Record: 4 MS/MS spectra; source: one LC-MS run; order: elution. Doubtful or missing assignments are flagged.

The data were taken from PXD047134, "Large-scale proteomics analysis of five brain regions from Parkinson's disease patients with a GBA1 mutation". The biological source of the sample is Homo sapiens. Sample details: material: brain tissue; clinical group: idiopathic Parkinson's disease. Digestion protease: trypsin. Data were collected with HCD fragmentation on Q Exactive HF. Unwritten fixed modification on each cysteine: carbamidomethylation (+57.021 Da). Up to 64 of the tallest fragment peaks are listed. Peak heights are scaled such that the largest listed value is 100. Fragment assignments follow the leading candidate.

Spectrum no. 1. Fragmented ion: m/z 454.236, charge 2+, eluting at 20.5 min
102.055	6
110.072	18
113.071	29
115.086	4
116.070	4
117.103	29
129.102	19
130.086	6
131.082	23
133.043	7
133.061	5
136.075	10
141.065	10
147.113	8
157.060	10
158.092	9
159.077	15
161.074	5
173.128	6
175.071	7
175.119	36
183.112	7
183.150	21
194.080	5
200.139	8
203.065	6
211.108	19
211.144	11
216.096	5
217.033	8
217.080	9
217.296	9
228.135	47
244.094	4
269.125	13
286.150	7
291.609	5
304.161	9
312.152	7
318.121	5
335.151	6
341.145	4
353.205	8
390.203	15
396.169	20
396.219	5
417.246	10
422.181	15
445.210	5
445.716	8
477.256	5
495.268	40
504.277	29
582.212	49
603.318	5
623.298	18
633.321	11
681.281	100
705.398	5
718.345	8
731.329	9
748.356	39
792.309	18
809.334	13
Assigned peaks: 110.072 Imm-H | 129.102 y1-18 | 130.086 y1-17 | 147.113 y1 | 175.071 a2 | 203.065 b2 | 353.205 y7^2 | 445.716 prec-17^2 | 495.268 y5 | 705.398 y7
Ranking: {"SDPLPGHGK": "35%"}
Observed mass: 906.457 Da
Likely co-fragmented peptide: VQVCSCR (2+, m/z 454.71): 175.119 y1 | 228.135 b2 | 335.151 y2 | 422.181 y3 | 582.212 y4 | 681.281 y5 | 809.334 y6

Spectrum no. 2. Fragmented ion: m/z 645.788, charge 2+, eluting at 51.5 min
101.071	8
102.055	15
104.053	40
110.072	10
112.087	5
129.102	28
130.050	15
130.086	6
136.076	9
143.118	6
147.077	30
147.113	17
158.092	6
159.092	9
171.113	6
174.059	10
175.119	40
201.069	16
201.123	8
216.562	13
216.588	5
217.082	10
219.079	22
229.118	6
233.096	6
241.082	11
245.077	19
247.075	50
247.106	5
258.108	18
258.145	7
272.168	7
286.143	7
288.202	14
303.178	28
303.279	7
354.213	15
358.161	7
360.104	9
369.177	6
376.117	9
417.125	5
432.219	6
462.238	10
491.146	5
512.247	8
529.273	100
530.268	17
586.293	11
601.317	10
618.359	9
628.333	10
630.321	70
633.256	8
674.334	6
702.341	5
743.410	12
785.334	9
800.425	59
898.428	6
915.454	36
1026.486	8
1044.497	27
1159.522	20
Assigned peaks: nothing assigned
Ranking: unassigned
Observed mass: 1289.561 Da

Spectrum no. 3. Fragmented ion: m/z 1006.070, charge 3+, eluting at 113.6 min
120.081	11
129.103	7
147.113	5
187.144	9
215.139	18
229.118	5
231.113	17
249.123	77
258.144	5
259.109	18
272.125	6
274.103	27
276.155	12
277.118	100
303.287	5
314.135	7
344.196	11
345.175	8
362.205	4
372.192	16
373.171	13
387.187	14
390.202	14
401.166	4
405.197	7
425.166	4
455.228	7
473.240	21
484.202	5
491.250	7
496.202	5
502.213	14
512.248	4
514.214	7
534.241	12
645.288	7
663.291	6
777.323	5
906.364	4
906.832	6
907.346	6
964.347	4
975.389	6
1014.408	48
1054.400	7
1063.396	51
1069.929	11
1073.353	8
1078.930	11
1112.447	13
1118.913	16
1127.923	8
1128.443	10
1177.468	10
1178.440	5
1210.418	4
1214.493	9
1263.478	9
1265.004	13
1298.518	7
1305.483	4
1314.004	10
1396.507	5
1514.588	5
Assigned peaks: nothing assigned
Ranking: none found
Observed mass: 3015.188 Da

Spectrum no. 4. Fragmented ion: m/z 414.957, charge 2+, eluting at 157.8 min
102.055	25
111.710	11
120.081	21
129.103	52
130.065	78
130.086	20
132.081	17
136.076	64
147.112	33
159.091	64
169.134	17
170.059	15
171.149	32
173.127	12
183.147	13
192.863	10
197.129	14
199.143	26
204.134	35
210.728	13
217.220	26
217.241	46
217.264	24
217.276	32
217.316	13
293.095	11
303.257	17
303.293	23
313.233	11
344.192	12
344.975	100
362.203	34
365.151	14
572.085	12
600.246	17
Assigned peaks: nothing assigned
Ranking: none found
Observed mass: 827.899 Da